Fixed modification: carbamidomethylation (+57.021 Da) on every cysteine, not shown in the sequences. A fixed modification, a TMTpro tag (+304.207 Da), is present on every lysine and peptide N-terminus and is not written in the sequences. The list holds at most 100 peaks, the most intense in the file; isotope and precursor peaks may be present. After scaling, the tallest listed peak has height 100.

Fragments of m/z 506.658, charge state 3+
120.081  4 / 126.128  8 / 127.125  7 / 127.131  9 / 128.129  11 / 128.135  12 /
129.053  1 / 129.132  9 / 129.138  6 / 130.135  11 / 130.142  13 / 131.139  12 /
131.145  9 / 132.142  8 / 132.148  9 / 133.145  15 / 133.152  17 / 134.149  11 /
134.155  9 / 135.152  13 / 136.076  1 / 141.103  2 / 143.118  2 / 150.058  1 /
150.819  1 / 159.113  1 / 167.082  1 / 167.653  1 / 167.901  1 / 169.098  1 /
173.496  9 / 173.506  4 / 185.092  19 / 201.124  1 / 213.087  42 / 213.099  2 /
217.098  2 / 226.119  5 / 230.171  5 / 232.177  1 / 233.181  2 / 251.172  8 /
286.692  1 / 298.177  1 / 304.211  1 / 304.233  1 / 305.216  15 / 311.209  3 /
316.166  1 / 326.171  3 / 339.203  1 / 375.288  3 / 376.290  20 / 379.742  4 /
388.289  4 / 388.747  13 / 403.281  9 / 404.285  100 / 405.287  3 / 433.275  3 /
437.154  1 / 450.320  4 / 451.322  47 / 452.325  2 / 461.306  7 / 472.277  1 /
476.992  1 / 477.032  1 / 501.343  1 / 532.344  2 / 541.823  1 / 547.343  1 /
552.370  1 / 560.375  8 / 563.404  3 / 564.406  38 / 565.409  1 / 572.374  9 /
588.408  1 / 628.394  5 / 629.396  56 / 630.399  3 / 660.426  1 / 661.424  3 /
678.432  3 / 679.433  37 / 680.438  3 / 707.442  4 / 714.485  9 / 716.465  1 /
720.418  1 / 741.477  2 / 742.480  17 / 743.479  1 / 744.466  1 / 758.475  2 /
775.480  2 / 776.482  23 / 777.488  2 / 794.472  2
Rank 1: VPAGLPDLK
Probability: 0.99
Also possible: nothing close
Elemental formula: C58[13C]14H122N12[15N]4O18 | Monoisotopic mass: 1516.9474 Da | Bond coverage: 7 of 8 | Species: Mus musculus
Peak annotations:
126.128,reporter
127.125,reporter
127.131,reporter
128.129,reporter
128.135,reporter
129.132,reporter
129.138,reporter
130.135,reporter
130.142,reporter
131.139,reporter
131.145,reporter
132.142,reporter
132.148,reporter
133.145,reporter
133.152,reporter
134.149,reporter
134.155,reporter
135.152,reporter
141.103,int(PA-CO)
169.098,int(PA)
185.092,int(PD-CO)
213.087,int(PD)
226.119,int(PAG)
305.216,whole tag
326.171,int(LPD)
339.203,int(PAGL)
376.290,a1
379.742,y4-H2O^2
388.747,y4^2
404.285,b1
405.287,b1 isotope
451.322,y1
452.325,y1 isotope
564.406,y2
565.409,y2 isotope
572.374,b3
629.396,b4
630.399,b4 isotope
661.424,y3-H2O
679.433,y3
680.438,y3 isotope
714.485,a5
742.480,b5
743.479,b5 isotope
758.475,y4-H2O
776.482,y4
777.488,y4 isotope

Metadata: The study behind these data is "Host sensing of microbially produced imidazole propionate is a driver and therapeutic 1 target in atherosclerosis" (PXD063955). The sample was obtained from Mus musculus. Cells lysed in 2% SDS/TCEP buffer with protease and phosphatase inhibitors, boiled, clarified; protein digested and analysed by LC-MS/MS on an Orbitrap Fusion, likely isobaric-labelled multiplexes with peptide fractions. The digesting enzyme was trypsin. Note that the data were acquired on Orbitrap Fusion with HCD fragmentation.